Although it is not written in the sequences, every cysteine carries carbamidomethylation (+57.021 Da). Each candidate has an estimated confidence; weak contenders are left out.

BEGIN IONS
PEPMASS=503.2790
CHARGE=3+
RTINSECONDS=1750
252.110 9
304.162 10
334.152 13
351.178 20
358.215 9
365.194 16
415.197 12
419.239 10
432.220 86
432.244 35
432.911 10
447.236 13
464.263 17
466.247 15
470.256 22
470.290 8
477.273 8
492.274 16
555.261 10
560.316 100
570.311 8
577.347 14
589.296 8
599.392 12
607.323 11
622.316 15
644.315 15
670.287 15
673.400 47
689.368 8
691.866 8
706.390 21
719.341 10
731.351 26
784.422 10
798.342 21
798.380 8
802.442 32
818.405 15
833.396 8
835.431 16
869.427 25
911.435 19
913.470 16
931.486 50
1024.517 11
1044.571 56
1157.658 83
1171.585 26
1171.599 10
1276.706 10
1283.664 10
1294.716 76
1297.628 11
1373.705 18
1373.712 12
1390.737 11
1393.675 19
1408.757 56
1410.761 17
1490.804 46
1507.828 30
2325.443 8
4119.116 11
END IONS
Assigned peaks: 304.162 (y2), 432.220 (y3), 560.316 (y4), 673.400 (y5), 802.442 (y6), 931.486 (y7), 466.247 (y7 2+), 1044.571 (y8), 1157.658 (y9), 1408.757 (y11), 470.256 (y11 3+), 351.178 (b3), 464.263 (b4), 577.347 (b5), 706.390 (b6), 835.431 (b7), 415.197 (y3-NH3), 913.470 (y7-H2O), 1390.737 (y11-H2O), 334.152 (b3-NH3), 447.236 (b4-NH3), 689.368 (b6-NH3), 818.405 (b7-NH3), 1507.828 (prec), 252.110 (int. HN), 365.194 (int. HNL)
Possible peptides:
1. VHNLIEELKQER, 0.98
Modifications: none; Molecular formula: C65H110N20O21; Calculated monoisotopic mass: 1506.8154 Da; Matched intensity: 57%; Cleavages seen: 9 of 11; Neutral mass: 1506.815 Da; Residues whose order the peaks leave open: H2-N3, E11-R12

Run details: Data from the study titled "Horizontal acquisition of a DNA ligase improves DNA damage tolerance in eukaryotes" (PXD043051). Sample source (organism): Adineta vaga. Recorded for this sample: material: whole animal soluble protein extract. Digestion protease: trypsin. These spectra were measured on timsTOF Pro.